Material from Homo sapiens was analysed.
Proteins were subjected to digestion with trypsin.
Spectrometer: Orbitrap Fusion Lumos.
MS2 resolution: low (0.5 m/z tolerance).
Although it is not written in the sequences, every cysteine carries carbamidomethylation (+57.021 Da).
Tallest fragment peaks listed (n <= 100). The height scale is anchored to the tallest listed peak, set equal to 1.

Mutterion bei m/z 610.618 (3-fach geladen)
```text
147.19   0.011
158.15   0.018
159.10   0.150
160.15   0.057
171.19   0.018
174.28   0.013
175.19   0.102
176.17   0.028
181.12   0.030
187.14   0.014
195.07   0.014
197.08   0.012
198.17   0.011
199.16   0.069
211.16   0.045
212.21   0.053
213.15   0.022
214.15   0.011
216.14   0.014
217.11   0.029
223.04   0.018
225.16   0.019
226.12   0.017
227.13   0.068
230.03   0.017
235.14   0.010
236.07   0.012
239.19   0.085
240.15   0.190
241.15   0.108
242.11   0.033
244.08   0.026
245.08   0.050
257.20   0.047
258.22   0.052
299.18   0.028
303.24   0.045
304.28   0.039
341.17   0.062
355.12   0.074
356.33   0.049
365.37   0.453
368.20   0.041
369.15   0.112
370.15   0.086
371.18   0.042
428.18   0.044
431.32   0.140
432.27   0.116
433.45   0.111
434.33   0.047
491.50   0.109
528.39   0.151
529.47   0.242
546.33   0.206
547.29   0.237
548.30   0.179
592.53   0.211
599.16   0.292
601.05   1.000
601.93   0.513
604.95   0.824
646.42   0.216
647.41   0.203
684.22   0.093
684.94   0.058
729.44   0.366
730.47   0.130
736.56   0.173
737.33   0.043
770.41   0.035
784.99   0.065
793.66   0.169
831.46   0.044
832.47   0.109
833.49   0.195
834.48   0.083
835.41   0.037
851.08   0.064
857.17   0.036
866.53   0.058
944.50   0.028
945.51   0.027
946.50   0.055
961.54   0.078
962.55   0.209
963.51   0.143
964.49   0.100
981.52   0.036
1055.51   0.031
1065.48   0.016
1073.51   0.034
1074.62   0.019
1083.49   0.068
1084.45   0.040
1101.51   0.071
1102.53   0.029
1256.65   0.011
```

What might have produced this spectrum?
EDNSQFKDHPTLNER
Reliability: 99%

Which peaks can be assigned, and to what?
175.19 is y1+, 729.44 is y6+, 365.37 is y6++, 866.53 is y7+, 981.52 is y8+, 1256.65 is y10+, 736.56 is y12++, 793.66 is y13++, 529.47 is y13+++, 851.08 is y14++, 245.08 is b2+, 1101.51 is b9+, 227.13 is b2-H2O+, 341.17 is b3-H2O+, 1083.49 is b9-H2O+, 217.11 is a2+, 491.50 is y8++ or y12+++, 546.33 is y9-H2O++ or a5+, 604.95 is parent-H2O+++, 730.47 is y6+ isotope, 1102.53 is b9+ isotope

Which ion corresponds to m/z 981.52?
The peak at m/z 981.52 belongs to y8+, i.e. the last 8 residues (DHPTLNER), charge 1+.

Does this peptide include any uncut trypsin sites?
No cut occurred after K7, so the count is 1.